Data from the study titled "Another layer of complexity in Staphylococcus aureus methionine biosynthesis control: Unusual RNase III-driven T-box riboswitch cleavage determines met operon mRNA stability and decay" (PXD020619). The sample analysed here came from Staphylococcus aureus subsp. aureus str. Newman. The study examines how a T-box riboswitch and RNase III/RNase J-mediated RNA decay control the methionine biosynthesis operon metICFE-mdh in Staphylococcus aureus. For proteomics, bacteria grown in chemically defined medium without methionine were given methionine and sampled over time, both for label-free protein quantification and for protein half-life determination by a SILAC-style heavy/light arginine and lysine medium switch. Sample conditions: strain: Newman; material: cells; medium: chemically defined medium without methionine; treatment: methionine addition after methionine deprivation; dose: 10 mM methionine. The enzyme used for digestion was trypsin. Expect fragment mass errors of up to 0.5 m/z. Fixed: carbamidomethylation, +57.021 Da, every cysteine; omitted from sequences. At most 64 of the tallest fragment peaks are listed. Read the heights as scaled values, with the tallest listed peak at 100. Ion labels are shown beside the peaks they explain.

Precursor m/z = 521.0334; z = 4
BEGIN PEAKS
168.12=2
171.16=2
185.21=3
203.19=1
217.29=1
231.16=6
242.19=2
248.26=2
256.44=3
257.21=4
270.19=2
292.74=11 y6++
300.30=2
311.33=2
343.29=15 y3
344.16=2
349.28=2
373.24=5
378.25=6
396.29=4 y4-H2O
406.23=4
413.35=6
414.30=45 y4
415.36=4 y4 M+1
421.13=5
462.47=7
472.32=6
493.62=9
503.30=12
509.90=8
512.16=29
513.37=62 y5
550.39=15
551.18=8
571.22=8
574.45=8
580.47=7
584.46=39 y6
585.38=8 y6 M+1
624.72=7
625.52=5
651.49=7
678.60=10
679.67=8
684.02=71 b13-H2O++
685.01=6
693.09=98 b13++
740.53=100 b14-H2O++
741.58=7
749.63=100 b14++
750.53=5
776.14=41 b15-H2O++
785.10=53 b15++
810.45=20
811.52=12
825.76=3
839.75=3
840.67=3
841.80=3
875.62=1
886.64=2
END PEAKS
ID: EADHTLLLHAGPEIAVASTK[+8.0142] (prob. 0.99)
Molecular formula: C85[13C]6H149N23[15N]2O30
Mass error: +0.0 ppm
Intensity explained: 70%
Source protein: Glutamine--fructose-6-phosphate aminotransferase [isomerizing] (glmS, P64227)
Location: 382-401
Order taken from the database: E1-E13, S18-K20